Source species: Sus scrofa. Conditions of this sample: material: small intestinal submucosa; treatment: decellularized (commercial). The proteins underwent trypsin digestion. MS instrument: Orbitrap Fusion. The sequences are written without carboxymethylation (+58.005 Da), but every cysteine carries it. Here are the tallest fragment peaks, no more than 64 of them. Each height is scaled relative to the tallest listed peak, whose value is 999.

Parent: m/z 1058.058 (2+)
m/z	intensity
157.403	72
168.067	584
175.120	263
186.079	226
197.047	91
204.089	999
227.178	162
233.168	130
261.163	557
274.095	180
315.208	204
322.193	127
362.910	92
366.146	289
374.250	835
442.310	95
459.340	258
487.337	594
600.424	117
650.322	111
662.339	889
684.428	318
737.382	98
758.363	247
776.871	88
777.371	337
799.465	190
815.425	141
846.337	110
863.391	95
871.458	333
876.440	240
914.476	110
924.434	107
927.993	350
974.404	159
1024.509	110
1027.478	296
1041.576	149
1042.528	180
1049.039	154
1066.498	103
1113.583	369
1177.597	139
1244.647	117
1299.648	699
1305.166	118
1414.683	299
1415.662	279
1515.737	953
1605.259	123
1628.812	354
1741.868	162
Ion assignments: 1515.737 [y14], 374.250 [b3], 1299.648 [y12], 487.337 [b4], 261.163 [b2], 1113.583 [y10], 1628.812 [y15], 927.993 [y17++], 871.458 [y16++], 684.428 [y6], 1414.683 [y13], 459.340 [a4], 758.363 [y14++], 315.208 [y3], 799.465 [y7], 1042.528 [y9], 1741.868 [y16], 227.178 [int LI], 233.168 [a2], 600.424 [b5], 650.322 [y12++], 914.476 [y8], 1024.509 [y9-H2O]
Potential peptides:
1. FLILITDGEAQDDVRNPAK 99%
Chemical formula: C93H151N25O31; Calculated monoisotopic mass: 2114.1008 Da; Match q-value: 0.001; Precursor neutral mass: 2114.101 Da; Stretches of unproven order: F1-L2, G8-E9, V14-N16, P17-K19